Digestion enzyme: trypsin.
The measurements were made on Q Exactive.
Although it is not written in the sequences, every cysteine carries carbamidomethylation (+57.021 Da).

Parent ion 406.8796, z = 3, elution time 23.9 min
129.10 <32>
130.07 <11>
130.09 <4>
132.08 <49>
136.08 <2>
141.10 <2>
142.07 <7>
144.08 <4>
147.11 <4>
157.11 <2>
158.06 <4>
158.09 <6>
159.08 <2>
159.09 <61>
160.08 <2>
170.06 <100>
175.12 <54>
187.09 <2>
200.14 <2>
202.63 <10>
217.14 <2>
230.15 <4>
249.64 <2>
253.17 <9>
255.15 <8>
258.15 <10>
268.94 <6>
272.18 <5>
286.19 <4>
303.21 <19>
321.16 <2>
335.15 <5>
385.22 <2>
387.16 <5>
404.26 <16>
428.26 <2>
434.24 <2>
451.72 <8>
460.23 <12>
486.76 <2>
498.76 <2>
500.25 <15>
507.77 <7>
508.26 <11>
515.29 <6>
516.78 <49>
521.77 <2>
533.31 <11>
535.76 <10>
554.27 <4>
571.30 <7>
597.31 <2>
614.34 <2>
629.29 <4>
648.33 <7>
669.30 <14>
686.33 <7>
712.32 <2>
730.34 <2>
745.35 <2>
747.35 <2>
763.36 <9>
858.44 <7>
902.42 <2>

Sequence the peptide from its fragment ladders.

The precursor sits at m/z 406.8796 with charge 3+, so the neutral mass is 1217.617 Da.

We read the y series from the C-terminus, starting from water plus a proton (19.018):
y1 175.12: +156.10 = R
y2 303.21: +128.09 = K
y3 404.26: +101.05 = T
y4 533.31: +129.05 = E
y5 648.33: +115.02 = D
y6 763.36: +115.03 = D
MH+ minus the last y ion: 455.26 = residues not identified by this step

b ions read from the N-terminal end; the starting point is a proton (1.007):
b(n) 571.30: +570.29 = residues not identified by this step
b(n) 686.33: +115.03 = D

Partial sequence: [455.26]DDETKR.

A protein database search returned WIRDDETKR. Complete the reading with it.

WIR accounts for the 455.26 gap (calc. 455.264).
Calculated mass 1217.615 Da; observed 1217.617 Da.

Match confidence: confident
Ions assigned: 159.09 imm W; 175.12 y1; 516.78 y8 2+; 303.21 y2; 404.26 y3; 500.25 IRDD internal; 669.30 b5-NH3; 460.23 y7 2+; 508.26 y8-NH3 2+; 533.31 y4; 202.63 y3 2+; 258.15 y4-H2O 2+; 763.36 y6; 451.72 y7-NH3 2+; 686.33 b5; 507.77 y8-H2O 2+; 571.30 b4; 648.33 y5; 158.09 y1-NH3; 515.29 y4-H2O; 272.18 a2; 335.15 b5-NH3 2+; 387.16 RDD internal; 286.19 y2-NH3; 230.15 TK internal; 554.27 b4-NH3; 745.35 y6-H2O; 385.22 IRD internal; 157.11 y1-H2O